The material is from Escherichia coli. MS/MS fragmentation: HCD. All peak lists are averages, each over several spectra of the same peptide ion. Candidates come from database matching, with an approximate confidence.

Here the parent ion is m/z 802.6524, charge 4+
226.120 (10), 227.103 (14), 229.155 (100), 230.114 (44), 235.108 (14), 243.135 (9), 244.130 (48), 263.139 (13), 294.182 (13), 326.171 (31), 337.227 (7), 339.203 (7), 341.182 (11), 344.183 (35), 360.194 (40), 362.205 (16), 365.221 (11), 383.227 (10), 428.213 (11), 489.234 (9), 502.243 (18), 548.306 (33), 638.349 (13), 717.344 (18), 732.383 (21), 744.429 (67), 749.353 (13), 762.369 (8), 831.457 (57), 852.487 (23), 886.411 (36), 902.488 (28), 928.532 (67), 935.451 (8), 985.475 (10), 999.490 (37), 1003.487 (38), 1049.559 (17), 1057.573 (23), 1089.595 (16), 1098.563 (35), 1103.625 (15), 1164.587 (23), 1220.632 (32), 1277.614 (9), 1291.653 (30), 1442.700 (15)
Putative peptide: MDPARDTVLVENTPIDYLDFASPVSGLGSK
Confidence in the match: high, 90%
Modified residues: none; Elemental formula: C141H223N35O48S; Theoretical neutral mass: 3206.5805 Da; Bond coverage: 10 of 29
Peak annotations:
226.120 10 internal-VSG-18
227.103 14 ?
229.155 100 ?
230.114 44 ?
235.108 14 ?
243.135 9 ?
244.130 48 internal-VSG
263.139 13 ?
294.182 13 ?
326.171 31 internal-PID
337.227 7 ?
339.203 7 ?
341.182 11 internal-PVSG
344.183 35 ?
360.194 40 ?
362.205 16 ?
365.221 11 ?
383.227 10 ?
428.213 11 ?
489.234 9 internal-PIDY
502.243 18 ?
548.306 33 y6
638.349 13 ?
717.344 18 internal-PIDYLD
732.383 21 ?
744.429 67 y8
749.353 13 ?
762.369 8 ?
831.457 57 y9
852.487 23 ?
886.411 36 b8
902.488 28 y10
928.532 67 ?
935.451 8 ?
985.475 10 ?
999.490 37 b9
1003.487 38 ?
1049.559 17 y11
1057.573 23 ?
1089.595 16 ?
1098.563 35 b10
1103.625 15 ?
1164.587 23 y12
1220.632 32 ?
1277.614 9 ?
1291.653 30 ?
1442.700 15 b13